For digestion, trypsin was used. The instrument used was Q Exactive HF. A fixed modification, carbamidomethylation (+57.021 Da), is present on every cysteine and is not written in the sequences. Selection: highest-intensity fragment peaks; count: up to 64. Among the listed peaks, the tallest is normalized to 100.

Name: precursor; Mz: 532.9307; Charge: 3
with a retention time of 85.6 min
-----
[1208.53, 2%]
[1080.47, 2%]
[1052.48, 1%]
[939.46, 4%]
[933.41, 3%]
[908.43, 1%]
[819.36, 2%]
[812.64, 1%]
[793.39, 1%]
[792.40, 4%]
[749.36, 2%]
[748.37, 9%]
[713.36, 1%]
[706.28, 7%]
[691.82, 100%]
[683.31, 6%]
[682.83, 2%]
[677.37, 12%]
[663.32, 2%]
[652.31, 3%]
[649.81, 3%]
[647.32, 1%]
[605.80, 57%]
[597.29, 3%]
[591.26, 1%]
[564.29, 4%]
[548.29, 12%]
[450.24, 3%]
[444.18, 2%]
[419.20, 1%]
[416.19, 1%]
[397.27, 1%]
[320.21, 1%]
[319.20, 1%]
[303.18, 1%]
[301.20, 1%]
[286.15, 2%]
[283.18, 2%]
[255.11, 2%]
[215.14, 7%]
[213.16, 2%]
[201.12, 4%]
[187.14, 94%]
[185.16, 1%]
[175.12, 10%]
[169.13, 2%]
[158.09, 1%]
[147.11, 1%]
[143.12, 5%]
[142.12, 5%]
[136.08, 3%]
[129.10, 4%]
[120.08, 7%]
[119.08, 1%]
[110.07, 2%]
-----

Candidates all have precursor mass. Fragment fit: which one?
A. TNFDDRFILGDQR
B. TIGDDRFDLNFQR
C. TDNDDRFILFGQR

B, i.e. TIGDDRFDLNFQR. Totals of matched b and y ions: 3 for A, 13 for B and 3 for C.

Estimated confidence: 0.99
Assigned peaks:
120.08	immonium F
158.09	y1-NH3+
175.12	y1+
187.14	a2+
215.14	b2+
286.15	y2-NH3+
303.18	y2+
419.20	DRF internal
444.18	GDDR internal
450.24	y3+
548.29	y8++
564.29	y4+
597.29	y9-NH3++
605.80	y9++
663.32	y10++
677.37	y5+
682.83	y11-H2O++
683.31	y11-NH3++
691.82	y11++
748.37	y12++
792.40	y6+
939.46	y7+